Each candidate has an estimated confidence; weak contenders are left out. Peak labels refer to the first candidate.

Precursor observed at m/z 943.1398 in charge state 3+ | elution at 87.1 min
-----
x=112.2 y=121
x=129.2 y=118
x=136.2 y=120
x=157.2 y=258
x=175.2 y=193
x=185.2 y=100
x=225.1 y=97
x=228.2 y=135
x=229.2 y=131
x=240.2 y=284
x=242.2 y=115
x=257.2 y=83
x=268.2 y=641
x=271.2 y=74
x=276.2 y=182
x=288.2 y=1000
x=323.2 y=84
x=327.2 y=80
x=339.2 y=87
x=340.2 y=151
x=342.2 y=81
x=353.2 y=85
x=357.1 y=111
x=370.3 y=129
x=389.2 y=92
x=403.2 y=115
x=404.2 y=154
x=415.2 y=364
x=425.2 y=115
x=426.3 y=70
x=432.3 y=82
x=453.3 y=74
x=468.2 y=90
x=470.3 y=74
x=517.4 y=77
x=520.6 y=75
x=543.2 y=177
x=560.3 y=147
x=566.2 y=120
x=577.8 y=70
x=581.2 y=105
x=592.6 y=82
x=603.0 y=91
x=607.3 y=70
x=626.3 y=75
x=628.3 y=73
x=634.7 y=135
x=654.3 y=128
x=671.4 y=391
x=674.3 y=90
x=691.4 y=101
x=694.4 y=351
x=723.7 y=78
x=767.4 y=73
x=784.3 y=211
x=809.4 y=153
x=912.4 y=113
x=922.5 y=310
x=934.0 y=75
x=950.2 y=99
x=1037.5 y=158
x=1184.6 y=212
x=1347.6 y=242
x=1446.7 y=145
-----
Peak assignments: y1 (175.2) | y2 (288.2) | y3 (403.2) | y4 (566.2) | y5 (694.4) | y6 (809.4) | y7 (922.5) | y8 (1037.5) | y9 (1184.6) | y10 (1347.6) | y10 2+ (674.3) | y11 (1446.7) | y11 2+ (723.7) | b2 (268.2) | b3 (415.2) | b4 (543.2) | b5 (671.4) | b6 (784.3) | b7 (912.4) | b9 2+ (577.8) | b11 2+ (691.4) | y1-H2O (157.2) | y2-NH3 (271.2) | b5-NH3 (654.3) | b6-NH3 (767.4) | a1 (112.2) | a2 (240.2) | imm. Y (136.2)
Putative IDs:
  [Delta:H(2)C(2)]-LQM[Oxidation]QQLQQNNIVYFDLDKYDIR (confidence 0.90)
Calculated mass: 2826.4011 Da
Share of listed intensity explained: 63%
Bonds covered: 18 of 21

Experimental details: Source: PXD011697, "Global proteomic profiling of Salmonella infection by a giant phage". The sample: organism: Salmonella enterica serovar Typhimurium; material: cells; medium: M9CA medium with glucose. Proteolysis was carried out with trypsin. Note that the instrument was Orbitrap Fusion Lumos. Fragment m/z values are accurate only to about 0.5.